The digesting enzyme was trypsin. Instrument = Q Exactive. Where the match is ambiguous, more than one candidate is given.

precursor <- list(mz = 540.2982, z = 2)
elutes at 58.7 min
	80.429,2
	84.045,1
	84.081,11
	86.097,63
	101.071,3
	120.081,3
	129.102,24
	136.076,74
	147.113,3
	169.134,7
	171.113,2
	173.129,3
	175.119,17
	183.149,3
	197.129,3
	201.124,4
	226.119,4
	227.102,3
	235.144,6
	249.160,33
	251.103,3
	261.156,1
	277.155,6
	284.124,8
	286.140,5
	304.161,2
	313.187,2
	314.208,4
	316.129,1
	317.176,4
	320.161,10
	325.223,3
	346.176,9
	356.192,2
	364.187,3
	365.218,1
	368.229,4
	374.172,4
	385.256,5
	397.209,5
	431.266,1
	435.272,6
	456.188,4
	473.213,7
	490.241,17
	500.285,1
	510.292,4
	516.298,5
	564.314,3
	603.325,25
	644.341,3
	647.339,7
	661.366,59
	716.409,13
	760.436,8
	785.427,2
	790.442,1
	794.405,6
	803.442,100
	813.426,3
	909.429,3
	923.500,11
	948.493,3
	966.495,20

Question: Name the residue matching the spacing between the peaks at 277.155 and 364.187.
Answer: A difference of 87.032 is observed; it matches serine (S), residue mass 87.032.

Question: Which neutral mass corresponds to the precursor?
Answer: Evaluating 2 × (m/z − 1.00728) gives 1078.582 Da.

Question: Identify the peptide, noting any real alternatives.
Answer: LYSLIWER [85%] or LYSIIWER [10%]
The sequence fits with Ile and with Leu.

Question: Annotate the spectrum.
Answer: 175.119 [y1]; 304.161 [y2]; 490.241 [y3]; 603.325 [y4]; 716.409 [y5]; 803.442 [y6]; 277.155 [b2]; 364.187 [b3]; 473.213 [y3-NH3]; 785.427 [y6-H2O]; 948.493 [y7-H2O]; 346.176 [b3-H2O]; 249.160 [a2]; 173.129 [SL-CO internal]; 201.124 [SL internal]; 251.103 [YS internal]; 314.208 [SLI internal]; 316.129 [WE internal]; 500.285 [SLIW internal]; 84.045 [immonium E-H2O]; 86.097 [immonium L/I]; 136.076 [immonium Y]
Probably co-isolated: LGDFMMPIR/2 at m/z 540.27, with 171.113 [b2]; 286.140 [b3]; 385.256 [y3]; 516.298 [y4]; 647.339 [y5]; 794.405 [y6]; 909.429 [y7]